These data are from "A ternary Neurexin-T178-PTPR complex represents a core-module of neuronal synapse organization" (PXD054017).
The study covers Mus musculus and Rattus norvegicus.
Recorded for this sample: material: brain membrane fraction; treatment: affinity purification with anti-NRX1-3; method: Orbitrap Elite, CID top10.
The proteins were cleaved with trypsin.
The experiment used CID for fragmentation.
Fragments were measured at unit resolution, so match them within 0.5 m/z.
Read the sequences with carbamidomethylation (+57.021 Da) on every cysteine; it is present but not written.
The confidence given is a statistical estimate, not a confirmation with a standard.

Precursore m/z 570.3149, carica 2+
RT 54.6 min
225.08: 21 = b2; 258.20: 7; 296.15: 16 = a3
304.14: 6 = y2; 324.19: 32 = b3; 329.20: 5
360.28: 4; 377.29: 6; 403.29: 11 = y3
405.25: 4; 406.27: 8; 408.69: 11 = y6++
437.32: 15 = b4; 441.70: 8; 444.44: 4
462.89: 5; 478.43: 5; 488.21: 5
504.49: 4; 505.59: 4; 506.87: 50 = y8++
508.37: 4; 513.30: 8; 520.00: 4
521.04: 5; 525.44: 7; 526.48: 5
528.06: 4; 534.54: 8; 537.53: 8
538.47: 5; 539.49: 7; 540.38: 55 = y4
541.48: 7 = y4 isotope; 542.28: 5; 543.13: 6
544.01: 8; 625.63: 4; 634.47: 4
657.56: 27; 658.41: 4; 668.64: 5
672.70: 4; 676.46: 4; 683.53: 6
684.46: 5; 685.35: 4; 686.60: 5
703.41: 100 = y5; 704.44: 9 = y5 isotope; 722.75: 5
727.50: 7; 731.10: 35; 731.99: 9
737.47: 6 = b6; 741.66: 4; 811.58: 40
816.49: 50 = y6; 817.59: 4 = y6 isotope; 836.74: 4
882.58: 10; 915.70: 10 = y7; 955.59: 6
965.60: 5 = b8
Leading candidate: [+27.9949]-VPVLYHVER (0.85)
Modifications: formylation on the N-terminus | Chemical formula: C53H82N14O14 | Theoretical neutral mass: 1138.6135 Da | Mass error: +1.5 ppm | Intensity explained: 54% | Bonds covered: 8 of 8 | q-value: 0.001 | Residues whose order the peaks leave open: none